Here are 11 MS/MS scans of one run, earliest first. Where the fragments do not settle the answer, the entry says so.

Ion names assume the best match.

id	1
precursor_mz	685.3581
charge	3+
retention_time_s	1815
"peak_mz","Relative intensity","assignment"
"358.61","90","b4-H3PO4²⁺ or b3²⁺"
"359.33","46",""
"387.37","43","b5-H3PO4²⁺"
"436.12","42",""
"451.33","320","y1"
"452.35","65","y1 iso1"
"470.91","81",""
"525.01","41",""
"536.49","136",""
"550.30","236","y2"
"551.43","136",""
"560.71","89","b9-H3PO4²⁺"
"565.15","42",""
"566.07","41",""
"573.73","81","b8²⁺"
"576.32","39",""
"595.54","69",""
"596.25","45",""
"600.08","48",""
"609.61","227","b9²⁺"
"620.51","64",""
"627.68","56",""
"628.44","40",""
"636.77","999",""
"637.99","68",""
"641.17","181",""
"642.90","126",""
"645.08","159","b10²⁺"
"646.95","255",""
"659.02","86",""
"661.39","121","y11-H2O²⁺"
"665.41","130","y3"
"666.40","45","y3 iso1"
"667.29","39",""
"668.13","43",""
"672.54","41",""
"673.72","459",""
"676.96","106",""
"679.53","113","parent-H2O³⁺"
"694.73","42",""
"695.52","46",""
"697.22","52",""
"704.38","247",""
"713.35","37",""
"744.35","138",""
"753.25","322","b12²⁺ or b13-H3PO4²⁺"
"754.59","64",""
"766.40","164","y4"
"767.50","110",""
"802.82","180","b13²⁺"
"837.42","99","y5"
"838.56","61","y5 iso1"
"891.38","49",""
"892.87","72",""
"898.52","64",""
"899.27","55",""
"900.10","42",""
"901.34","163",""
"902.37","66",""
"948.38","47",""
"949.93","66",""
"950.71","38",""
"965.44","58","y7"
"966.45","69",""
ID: (+304.21)-RS(+79.97)SVGSMGAATDVK(+304.21)
Chance of being right: 45%
Competing matches: (+304.21)-RSS(+79.97)VGSMGAATDVK(+304.21), 45%; (+304.21)-RSSVGS(+79.97)MGAATDVK(+304.21), 5%
The fragments leave the site open.
Source protein: BAR/IMD domain-containing adapter protein 2-like 2 (Baiap2l2, Q80Y61); Organism: Mus musculus

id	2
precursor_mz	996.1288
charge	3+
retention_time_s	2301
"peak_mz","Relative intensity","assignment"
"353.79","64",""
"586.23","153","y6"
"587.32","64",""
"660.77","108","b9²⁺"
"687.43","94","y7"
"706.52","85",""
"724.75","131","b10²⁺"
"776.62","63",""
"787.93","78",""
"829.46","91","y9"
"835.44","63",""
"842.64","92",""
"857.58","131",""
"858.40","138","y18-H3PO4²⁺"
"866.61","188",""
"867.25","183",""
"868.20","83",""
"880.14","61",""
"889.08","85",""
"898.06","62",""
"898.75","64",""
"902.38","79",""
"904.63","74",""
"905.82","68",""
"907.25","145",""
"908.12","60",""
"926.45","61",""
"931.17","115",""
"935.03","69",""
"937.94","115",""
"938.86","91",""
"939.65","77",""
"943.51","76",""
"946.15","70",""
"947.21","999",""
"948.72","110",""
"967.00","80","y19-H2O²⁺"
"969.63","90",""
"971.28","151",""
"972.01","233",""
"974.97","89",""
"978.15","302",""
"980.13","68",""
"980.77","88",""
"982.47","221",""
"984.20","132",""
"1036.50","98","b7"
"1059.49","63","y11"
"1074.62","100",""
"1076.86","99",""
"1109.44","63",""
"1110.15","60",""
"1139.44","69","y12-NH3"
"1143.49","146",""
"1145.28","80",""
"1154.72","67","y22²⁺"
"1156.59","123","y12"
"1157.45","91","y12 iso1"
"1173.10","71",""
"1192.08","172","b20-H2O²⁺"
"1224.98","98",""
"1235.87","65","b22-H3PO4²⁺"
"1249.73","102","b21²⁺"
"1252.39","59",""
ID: (+304.21)-TSSVVEEHFQGSAS(+79.97)PTEAATPAAGDR
Chance of being right: 60%
Competing matches: (+304.21)-TSSVVEEHFQGS(+79.97)ASPTEAATPAAGDR, 35%
The fragments leave the site open.
Source protein: Zinc finger ZZ-type and EF-hand domain-containing protein 1 (Zzef1, Q5SSH7); Organism: Mus musculus

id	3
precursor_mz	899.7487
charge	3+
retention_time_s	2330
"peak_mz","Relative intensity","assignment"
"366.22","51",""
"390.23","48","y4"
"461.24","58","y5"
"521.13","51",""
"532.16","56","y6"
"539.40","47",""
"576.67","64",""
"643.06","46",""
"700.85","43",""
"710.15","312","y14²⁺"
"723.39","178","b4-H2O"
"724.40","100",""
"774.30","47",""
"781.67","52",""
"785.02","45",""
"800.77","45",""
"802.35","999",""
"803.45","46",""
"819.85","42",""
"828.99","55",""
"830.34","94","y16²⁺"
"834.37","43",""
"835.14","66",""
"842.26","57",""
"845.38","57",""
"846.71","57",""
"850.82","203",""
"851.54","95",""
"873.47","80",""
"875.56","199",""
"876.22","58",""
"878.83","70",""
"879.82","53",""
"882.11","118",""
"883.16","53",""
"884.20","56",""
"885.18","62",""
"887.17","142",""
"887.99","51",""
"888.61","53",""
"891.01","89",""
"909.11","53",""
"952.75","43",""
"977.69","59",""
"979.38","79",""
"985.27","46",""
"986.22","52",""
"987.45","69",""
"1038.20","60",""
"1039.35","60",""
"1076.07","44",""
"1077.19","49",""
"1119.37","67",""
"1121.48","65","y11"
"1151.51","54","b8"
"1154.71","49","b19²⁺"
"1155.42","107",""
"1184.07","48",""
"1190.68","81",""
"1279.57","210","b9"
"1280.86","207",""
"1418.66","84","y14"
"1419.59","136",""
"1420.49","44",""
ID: (+304.21)-AS(+79.97)PTPAELQPAEDTEDEAAAGSR
Chance of being right: 80%
Competing matches: (+304.21)-ASPT(+79.97)PAELQPAEDTEDEAAAGSR, 10%
The fragments leave the site open.
Source protein: Helicase POLQ-like (Helq, Q2VPA6); Organism: Mus musculus

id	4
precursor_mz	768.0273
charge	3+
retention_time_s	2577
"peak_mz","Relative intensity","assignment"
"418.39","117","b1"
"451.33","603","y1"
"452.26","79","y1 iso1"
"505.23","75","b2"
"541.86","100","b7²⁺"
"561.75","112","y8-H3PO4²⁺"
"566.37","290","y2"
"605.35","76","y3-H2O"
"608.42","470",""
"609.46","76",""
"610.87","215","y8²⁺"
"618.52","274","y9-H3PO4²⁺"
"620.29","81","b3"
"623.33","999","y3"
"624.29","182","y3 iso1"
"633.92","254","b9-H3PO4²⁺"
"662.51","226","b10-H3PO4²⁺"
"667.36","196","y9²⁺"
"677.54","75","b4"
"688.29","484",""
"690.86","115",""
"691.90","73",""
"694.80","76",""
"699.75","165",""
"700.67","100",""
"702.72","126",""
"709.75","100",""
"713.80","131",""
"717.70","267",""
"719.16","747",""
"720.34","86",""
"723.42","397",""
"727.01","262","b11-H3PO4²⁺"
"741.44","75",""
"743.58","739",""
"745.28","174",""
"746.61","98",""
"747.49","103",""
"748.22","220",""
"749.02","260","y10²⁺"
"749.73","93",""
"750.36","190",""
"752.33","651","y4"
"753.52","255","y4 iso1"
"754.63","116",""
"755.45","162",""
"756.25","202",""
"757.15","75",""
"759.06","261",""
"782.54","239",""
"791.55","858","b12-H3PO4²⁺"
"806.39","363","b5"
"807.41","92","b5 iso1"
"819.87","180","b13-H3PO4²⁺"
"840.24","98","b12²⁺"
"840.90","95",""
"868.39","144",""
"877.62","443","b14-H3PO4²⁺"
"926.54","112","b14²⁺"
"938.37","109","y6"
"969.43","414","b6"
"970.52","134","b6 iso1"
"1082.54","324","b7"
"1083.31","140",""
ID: (+304.21)-LSDGEYIS(+79.97)DGEEGDK(+304.21)
Chance of being right: 99%
PTMs: a TMTpro tag on the N-terminus, phosphorylation on S8 and a TMTpro tag on K15; Mass error: +2.3 ppm; Explained intensity: 57%; Stretches of unproven order: S8-D9, G10-E11

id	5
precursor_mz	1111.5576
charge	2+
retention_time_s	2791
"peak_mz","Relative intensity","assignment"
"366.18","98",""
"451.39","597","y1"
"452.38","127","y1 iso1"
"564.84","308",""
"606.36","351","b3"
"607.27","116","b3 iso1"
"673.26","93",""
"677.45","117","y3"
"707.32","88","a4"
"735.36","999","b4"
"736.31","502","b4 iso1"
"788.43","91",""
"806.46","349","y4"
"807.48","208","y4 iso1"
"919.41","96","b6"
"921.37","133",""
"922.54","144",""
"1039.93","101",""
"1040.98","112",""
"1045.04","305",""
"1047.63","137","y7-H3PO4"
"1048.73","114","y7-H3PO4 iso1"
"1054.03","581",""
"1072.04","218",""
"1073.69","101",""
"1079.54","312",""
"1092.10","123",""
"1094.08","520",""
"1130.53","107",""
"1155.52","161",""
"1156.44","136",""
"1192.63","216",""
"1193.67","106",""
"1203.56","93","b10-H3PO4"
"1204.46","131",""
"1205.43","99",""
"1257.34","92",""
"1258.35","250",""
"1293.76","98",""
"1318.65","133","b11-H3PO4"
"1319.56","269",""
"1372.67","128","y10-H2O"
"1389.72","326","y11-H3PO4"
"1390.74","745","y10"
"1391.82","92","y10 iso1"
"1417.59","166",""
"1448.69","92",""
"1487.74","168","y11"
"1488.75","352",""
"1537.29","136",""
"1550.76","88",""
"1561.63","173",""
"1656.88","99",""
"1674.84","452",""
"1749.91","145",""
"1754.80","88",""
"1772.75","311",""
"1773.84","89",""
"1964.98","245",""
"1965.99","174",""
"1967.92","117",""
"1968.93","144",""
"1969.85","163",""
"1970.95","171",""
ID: (+304.21)-ATEEPSGTGS(+79.97)DELIK(+304.21)
Chance of being right: 65%
Competing matches: (+304.21)-ATEEPSGT(+79.97)GSDELIK(+304.21), 30%
The fragments leave the site open.
Source protein: Caveolae-associated protein 1 (Cavin1, O54724); Organism: Mus musculus

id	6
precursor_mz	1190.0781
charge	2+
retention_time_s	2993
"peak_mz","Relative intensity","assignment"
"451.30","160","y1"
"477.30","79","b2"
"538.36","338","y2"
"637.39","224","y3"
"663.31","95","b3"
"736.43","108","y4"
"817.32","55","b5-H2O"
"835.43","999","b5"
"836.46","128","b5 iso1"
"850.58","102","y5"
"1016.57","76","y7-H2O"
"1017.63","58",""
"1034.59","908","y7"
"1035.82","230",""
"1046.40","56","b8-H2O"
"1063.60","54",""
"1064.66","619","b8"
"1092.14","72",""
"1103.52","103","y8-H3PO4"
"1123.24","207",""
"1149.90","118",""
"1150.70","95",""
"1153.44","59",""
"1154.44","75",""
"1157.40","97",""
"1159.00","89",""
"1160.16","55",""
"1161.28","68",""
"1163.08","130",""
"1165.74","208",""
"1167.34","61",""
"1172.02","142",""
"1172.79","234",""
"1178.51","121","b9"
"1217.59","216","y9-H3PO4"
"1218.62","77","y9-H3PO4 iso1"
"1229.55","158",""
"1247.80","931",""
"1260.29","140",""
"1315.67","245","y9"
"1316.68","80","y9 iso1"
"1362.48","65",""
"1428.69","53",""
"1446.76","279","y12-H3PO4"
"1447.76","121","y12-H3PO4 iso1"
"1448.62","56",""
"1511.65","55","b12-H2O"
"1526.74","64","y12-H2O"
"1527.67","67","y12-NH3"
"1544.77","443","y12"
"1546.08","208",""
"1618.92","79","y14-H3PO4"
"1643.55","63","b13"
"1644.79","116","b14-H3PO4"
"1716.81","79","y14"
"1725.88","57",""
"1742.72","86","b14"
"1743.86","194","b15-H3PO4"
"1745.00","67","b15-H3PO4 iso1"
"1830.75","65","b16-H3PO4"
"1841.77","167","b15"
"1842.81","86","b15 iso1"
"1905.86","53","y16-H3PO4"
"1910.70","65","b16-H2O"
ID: (+304.21)-ATWGDGGDNS(+79.97)PSNVVSK(+304.21)
Chance of being right: 99%
PTMs: a TMTpro tag on the N-terminus, phosphorylation on S10 and a TMTpro tag on K17; Mass error: +0.7 ppm; Explained intensity: 65%; Source protein: Synaptosomal-associated protein 23 (Snap23, O09044); Organism: Mus musculus; Stretches of unproven order: A1-T2, G4-D5, G6-D8, P11-S12

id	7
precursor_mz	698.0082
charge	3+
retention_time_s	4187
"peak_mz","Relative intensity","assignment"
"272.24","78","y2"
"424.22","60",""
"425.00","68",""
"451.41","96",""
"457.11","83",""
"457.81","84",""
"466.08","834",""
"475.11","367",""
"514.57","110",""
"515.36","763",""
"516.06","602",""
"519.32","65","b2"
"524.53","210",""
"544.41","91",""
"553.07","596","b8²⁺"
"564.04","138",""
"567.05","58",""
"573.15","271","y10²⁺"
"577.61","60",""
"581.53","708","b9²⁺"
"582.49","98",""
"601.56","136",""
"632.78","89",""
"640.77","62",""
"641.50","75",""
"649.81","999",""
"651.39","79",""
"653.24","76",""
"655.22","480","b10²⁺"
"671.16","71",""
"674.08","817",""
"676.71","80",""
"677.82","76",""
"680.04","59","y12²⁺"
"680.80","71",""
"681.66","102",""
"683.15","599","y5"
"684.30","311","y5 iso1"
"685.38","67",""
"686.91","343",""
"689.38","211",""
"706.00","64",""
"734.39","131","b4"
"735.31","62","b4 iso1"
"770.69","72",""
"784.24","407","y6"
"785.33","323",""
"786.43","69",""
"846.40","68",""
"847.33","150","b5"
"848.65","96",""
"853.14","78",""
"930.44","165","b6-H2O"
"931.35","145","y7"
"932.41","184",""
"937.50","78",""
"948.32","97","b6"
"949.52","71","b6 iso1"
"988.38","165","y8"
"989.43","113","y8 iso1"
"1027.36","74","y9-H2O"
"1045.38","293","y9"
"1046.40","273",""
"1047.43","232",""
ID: (+304.21)-DVTNLTVGGFTPM(+15.99)S(+79.97)PR
Chance of being right: 95%
PTMs: a TMTpro tag on the N-terminus, oxidation on M13 and phosphorylation on S14; Mass error: -0.2 ppm; Explained intensity: 37%; Source protein: Transcription elongation factor SPT5 (Supt5h, O55201); Organism: Mus musculus; Stretches of unproven order: D1-V2, T3-N4, P12-S14, P15-R16

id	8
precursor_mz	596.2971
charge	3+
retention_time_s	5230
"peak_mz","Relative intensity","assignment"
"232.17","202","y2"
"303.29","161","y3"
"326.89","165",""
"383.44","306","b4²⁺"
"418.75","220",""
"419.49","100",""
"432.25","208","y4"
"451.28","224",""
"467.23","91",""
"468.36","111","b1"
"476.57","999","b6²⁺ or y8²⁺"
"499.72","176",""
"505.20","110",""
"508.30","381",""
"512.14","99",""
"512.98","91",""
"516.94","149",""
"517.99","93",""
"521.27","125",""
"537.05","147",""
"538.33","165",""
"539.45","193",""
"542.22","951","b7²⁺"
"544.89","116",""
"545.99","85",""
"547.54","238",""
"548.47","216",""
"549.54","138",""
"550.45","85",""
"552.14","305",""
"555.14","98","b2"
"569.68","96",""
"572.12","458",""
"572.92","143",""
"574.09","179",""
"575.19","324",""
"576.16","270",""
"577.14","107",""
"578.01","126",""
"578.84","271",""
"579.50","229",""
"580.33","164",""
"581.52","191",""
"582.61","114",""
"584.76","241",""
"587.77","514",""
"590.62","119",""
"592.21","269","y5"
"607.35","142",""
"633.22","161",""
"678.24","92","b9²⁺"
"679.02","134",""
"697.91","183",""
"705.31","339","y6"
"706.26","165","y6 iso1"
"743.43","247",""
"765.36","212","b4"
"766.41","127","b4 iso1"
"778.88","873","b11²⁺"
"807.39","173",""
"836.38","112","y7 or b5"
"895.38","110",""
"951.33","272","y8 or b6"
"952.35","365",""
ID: (+304.21)-YSPIADMLC(+57.02)EAGR
Chance of being right: 99%
PTMs: a TMTpro tag on the N-terminus and carbamidomethylation on C9; Mass error: -1.1 ppm; Explained intensity: 39%; Source protein: Peroxisomal bifunctional enzyme (Ehhadh, Q9DBM2); Organism: Mus musculus; Stretches of unproven order: P3-I4, A5-M7, G12-R13

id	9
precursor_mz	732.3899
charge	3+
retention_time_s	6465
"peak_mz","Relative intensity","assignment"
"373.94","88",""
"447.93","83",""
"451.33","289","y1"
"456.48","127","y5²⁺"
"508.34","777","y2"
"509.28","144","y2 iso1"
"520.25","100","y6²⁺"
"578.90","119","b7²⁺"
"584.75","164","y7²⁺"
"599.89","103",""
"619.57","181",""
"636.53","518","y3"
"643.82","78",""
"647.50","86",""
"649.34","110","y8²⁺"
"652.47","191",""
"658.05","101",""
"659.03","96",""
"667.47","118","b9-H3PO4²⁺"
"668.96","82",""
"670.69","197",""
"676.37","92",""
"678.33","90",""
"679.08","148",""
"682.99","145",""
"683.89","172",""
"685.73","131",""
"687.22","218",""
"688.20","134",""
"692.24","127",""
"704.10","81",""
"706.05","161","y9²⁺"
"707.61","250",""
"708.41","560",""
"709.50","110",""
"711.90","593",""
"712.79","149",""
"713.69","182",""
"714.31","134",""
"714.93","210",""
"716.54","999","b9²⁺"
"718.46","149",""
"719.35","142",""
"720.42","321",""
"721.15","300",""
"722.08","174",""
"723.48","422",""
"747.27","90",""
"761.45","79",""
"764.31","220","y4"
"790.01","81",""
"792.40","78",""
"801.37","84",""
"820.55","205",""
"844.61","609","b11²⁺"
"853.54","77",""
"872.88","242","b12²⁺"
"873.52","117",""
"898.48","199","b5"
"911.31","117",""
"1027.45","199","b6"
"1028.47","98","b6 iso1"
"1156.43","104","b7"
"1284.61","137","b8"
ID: (+304.21)-ISS(+79.97)LLEEQFQQGK(+304.21)
Chance of being right: 50%
Competing matches: (+304.21)-IS(+79.97)SLLEEQFQQGK(+304.21), 50%
The fragments leave the site open.
Source protein: Small ribosomal subunit protein eS8 (Rps8, P62242); Organism: Mus musculus

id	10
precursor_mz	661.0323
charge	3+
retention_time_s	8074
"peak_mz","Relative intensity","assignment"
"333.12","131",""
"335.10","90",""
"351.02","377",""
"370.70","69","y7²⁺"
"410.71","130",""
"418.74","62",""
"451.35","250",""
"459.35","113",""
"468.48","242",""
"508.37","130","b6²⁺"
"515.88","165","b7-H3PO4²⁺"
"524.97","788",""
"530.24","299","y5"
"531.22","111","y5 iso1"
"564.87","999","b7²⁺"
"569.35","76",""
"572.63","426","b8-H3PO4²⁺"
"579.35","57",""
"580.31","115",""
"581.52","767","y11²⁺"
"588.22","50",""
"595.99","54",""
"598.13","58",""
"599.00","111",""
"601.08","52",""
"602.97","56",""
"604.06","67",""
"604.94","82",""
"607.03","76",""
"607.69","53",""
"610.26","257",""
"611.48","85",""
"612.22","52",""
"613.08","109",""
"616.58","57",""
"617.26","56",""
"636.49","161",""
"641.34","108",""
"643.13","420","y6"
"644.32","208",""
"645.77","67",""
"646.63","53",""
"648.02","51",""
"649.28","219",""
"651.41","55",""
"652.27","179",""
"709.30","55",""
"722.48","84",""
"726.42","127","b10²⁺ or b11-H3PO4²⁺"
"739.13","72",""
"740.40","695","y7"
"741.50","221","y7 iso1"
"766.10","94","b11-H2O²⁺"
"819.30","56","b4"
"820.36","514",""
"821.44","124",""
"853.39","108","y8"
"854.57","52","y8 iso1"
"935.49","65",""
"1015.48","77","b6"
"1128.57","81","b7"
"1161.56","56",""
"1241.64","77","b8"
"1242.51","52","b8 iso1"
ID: (+304.21)-S(+79.97)VTFPVLLPIPGSNR
Chance of being right: 50%
Competing matches: (+304.21)-SVT(+79.97)FPVLLPIPGSNR, 40%
The fragments leave the site open.
Source protein: Trafficking protein, kinesin binding 2 (Trak2, Q6P9N8); Organism: Mus musculus

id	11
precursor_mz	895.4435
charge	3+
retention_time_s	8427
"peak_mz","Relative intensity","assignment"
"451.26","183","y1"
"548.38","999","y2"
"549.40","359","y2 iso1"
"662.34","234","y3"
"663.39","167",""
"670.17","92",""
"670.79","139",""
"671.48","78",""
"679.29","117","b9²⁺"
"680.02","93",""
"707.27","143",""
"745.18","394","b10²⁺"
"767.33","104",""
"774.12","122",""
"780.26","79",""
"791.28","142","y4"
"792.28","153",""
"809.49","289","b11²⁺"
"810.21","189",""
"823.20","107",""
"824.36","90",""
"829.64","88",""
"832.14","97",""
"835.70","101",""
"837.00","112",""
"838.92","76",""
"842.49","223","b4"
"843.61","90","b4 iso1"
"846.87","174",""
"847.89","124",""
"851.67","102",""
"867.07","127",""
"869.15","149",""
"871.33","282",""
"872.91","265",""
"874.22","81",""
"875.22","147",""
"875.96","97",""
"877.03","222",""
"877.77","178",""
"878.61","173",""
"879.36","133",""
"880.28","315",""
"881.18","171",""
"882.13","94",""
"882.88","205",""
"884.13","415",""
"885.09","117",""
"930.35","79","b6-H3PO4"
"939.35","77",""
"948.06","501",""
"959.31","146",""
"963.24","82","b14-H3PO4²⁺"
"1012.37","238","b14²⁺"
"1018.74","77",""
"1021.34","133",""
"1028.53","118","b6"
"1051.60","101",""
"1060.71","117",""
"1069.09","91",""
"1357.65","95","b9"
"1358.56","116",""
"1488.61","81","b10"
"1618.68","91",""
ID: (+304.21)-GIT(+79.97)WGEDTLMEYLENPK(+304.21)
Chance of being right: 90%
Competing matches: (+304.21)-GITWGEDT(+79.97)LMEYLENPK(+304.21), 10%
The fragments leave the site open.
PTMs: a TMTpro tag on the N-terminus, phosphorylation on T3 and a TMTpro tag on K17; Mass error: -0.6 ppm; Explained intensity: 35%; Source protein: Cytochrome c, somatic (Cycs, P62897); Organism: Mus musculus; Stretches of unproven order: G1-W4, G5-E6, D7-L9, Y12-L13

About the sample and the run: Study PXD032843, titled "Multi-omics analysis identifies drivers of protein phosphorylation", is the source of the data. Source species: Mus musculus. Sample conditions: strain: Collaborative Cross strains (mixed in multiplex); material: kidney; treatment: fasted 6 hours; extract: Fe-NTA phosphopeptide enrichment; multiplexed samples: male and female mice of 58 Collaborative Cross strains plus pooled reference. Proteins were cut into peptides with trypsin. How were the ions fragmented? By CID. The fragment scans are low resolution (about ±0.5 m/z).